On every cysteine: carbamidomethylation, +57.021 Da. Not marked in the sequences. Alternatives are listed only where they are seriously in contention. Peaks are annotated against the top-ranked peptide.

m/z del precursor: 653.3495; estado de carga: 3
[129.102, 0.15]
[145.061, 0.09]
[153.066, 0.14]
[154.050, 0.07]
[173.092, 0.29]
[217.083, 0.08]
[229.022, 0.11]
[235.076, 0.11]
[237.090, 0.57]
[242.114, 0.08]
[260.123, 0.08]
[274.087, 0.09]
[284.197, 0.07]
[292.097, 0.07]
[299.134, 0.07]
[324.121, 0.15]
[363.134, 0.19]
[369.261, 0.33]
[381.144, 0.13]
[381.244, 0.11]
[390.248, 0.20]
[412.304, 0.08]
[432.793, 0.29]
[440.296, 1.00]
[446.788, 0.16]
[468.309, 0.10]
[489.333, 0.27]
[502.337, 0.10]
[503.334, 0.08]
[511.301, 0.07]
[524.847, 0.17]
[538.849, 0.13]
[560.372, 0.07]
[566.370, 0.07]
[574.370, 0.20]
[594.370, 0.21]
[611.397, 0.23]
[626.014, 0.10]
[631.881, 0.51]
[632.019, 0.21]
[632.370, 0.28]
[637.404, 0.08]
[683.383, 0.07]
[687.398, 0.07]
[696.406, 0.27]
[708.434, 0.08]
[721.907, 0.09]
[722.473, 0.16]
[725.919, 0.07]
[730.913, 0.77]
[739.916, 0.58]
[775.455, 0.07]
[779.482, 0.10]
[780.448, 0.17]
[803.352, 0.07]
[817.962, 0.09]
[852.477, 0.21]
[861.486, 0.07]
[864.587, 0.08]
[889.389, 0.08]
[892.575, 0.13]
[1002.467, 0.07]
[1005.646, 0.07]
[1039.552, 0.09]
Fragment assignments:
| m/z | ion |
|---|---|
| 145.061 | int. GS |
| 173.092 | y2-CH4SO+ |
| 217.083 | int. ES |
| 235.076 | int. SM(+15.99) |
| 237.090 | y2+ |
| 260.123 | y3-CH4SO+ |
| 274.087 | int. GSM(+15.99)-H2O |
| 284.197 | int. IVA |
| 292.097 | int. GSM(+15.99) |
| 324.121 | y3+ |
| 363.134 | y4-H2O+ |
| 369.261 | b3+ |
| 381.144 | y4+ |
| 381.244 | b8-H2O++ |
| 390.248 | b8++ |
| 412.304 | a4+ |
| 440.296 | b4+ |
| 446.788 | b9++ |
| 503.334 | b10++ |
| 538.849 | b11++ |
| 574.370 | b12++ |
| 594.370 | b6+ |
| 631.881 | b13++ |
| 632.019 | p-CH4SO+++ |
| 687.398 | b14-H2O++ |
| 696.406 | b14++ |
| 722.473 | b7+ |
| 730.913 | b15-H2O++ |
| 739.916 | b15++ |
| 779.482 | b8+ |
| 780.448 | b16-H2O++ |
| 817.962 | b17++ |
| 852.477 | b18-H2O++ |
| 861.486 | b18++ |
| 889.389 | y10-CH4SO+ |
| 892.575 | b9+ |
| 1002.467 | y11-CH4SO+ |
| 1005.646 | b10+ |
Ranking:
1. RIVAPGKGILAADESVGSM(+15.99)A (0.99)
Chemical formula: C83H144N24O28S
Precursor mass error: -1.8 ppm
Bonds covered: 15 of 19
Protein: Fructose-bisphosphate aldolase C (ALDOC, P09972)
Location: 22-41
Organism: Homo sapiens
Measured neutral mass: 1957.027 Da
Specificity: one end was not made by the enzyme
Order not fixed by the main ion series: R1-V3, P5-G6, M19-A20

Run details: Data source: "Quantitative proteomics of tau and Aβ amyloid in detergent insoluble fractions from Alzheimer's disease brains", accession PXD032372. Organism of origin: Homo sapiens. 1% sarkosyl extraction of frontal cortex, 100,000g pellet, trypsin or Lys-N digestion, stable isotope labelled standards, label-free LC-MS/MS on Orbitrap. Recorded for this sample: material: frontal cortex; clinical group: Alzheimer's disease. The proteins underwent Lys-N digestion. Acquired on Orbitrap Eclipse with HCD.